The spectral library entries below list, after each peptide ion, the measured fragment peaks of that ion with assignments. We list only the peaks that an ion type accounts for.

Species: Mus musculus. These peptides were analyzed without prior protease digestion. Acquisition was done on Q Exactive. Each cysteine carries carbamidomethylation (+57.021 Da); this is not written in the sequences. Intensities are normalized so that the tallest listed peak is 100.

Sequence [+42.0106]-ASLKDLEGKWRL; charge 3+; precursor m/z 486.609
* 102.055 | 10.1% imm(E)
* 114.055 | 10.4% b1
* 132.102 | 8.7% y1
* 159.092 | 3.5% imm(W)
* 173.128 | 12.6% internal-SL-CO
* 201.087 | 4.9% b2
* 201.123 | 6.6% internal-SL
* 229.117 | 2.2% internal-DL
* 244.130 | 3.1% internal-KD
* 286.174 | 1.5% a3
* 288.202 | 2.1% y2
* 293.179 | 1.5% y4-NH3 2+
* 296.160 | 2.5% b3-H2O
* 301.694 | 1.3% y4 2+
* 314.171 | 3.0% b3
* 357.215 | 2.6% internal-LKD
* 419.915 | 1.9% y10 3+
* 457.254 | 1.3% y3-NH3
* 474.282 | 29.2% y3
* 539.276 | 1.4% b5-H2O
* 557.289 | 13.5% b5
* 564.316 | 2.2% y9-NH3 2+
* 602.374 | 2.9% y4
* 659.398 | 48.7% y5
* 670.378 | 3.0% b6
* 788.441 | 13.1% y6
* 901.515 | 19.1% y7
* 1016.547 | 22.0% y8
* 1257.731 | 15.8% y10
* 1344.763 | 82.8% y11
* 1457.809 | 100.0% precursor
Conf.: very strong

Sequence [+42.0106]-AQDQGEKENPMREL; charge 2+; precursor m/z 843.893
* 101.070 | 2.6% imm(Q)
* 102.055 | 1.0% imm(E)
* 114.055 | 1.8% b1
* 242.113 | 2.9% b2
* 357.139 | 1.8% b3
* 542.221 | 1.2% b5
* 645.338 | 6.9% y5
* 759.378 | 5.1% y6
* 778.348 | 3.2% b13 2+
* 888.418 | 4.4% y7
* 928.402 | 1.2% b8
* 1016.524 | 3.2% y8
* 1042.443 | 1.7% b9
* 1145.553 | 1.0% y9
* 1202.579 | 7.1% y10
* 1312.617 | 4.6% y11-H2O
* 1330.622 | 7.1% y11
* 1426.641 | 3.0% b12
* 1445.669 | 4.1% y12
* 1573.705 | 6.4% y13
* 1686.768 | 100.0% precursor
Conf.: very strong

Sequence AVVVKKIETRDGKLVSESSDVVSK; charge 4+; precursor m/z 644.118
* 129.102 | 5.8% y1-H2O
* 143.118 | 5.1% a2
* 147.113 | 1.2% y1
* 171.113 | 4.1% b2
* 234.145 | 3.8% y2
* 270.181 | 2.9% b3
* 333.212 | 1.1% y3
* 432.281 | 1.6% y4
* 634.339 | 1.0% y6
* 721.372 | 4.0% y7
* 850.412 | 2.0% y8
* 937.445 | 5.2% y9
* 1424.845 | 2.2% b13
* 1609.014 | 3.7% a15
* 1637.014 | 5.5% b15
* 1706.886 | 7.5% y16
* 1853.093 | 1.6% b17
* 1949.018 | 2.1% y18
* 2077.111 | 6.7% y19
* 2142.177 | 9.7% b20
* 2205.213 | 8.3% y20
* 2241.248 | 3.8% b21
* 2304.273 | 6.5% y21
* 2403.339 | 25.2% y22
* 2502.397 | 2.3% y23
* 2573.445 | 100.0% precursor
Conf.: very strong